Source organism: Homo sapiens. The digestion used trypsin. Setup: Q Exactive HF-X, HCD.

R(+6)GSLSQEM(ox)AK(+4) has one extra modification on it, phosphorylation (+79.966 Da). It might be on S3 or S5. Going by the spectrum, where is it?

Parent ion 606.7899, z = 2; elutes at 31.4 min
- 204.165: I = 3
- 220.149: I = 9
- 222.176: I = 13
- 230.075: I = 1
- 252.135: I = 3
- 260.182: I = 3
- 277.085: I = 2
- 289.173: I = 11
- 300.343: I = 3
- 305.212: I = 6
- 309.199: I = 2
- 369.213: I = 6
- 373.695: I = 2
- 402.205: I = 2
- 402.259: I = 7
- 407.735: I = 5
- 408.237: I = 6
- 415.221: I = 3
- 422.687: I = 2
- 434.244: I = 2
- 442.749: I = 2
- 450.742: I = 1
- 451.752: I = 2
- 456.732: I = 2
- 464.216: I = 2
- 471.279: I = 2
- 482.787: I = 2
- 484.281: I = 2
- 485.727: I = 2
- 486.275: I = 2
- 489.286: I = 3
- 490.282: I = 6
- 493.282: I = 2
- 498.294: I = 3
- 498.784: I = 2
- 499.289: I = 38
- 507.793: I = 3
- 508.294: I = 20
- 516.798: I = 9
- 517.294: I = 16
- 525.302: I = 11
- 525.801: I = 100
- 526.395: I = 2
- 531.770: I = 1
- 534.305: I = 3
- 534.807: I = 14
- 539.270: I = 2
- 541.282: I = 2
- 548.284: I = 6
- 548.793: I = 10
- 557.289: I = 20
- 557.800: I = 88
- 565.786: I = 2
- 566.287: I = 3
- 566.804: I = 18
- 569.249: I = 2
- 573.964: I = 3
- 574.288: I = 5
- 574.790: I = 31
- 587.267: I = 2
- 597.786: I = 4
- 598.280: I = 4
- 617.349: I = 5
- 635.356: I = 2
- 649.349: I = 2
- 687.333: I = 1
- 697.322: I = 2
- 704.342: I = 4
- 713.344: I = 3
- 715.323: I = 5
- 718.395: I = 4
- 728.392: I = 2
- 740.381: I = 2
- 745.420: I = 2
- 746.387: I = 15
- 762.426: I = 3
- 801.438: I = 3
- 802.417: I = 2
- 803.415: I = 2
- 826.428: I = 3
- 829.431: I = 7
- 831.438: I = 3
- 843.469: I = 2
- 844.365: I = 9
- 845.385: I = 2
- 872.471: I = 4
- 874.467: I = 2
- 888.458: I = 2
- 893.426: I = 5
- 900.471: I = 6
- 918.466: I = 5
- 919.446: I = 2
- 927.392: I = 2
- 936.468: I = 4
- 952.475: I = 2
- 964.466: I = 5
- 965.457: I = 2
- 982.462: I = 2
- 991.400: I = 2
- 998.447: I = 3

With the modification at S3, the peptide reads R(+6)GS(ph)LSQEM(ox)AK(+4). For y6 at 713.344 and y7 at 826.428, S3 gives a match and placement on S5 gives none.

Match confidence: very high
Fragment assignments: 222.176 [y2], 369.213 [y3], 713.344 [y6], 826.428 [y7], 220.149 [b2], 587.267 [b5], 715.323 [b6], 844.365 [b7], 422.687 [b7²⁺], 991.400 [b8], 204.165 [y2-H2O], 305.212 [y3-CH4SO], 649.349 [y6-CH4SO], 762.426 [y7-CH4SO], 952.475 [y9-H3PO4], 289.173 [b3-H3PO4], 402.259 [b4-H3PO4], 489.286 [b5-H3PO4], 569.249 [b5-H2O], 617.349 [b6-H3PO4], 746.387 [b7-H3PO4], 373.695 [b7-H3PO4²⁺], 893.426 [b8-H3PO4], 964.466 [b9-H3PO4], 998.447 [b9-CH4SO], 687.333 [a6], 557.800 [p-H3PO4²⁺], 574.790 [p-CH4SO²⁺], 597.786 [p-H2O²⁺], 598.280 [p-NH3²⁺]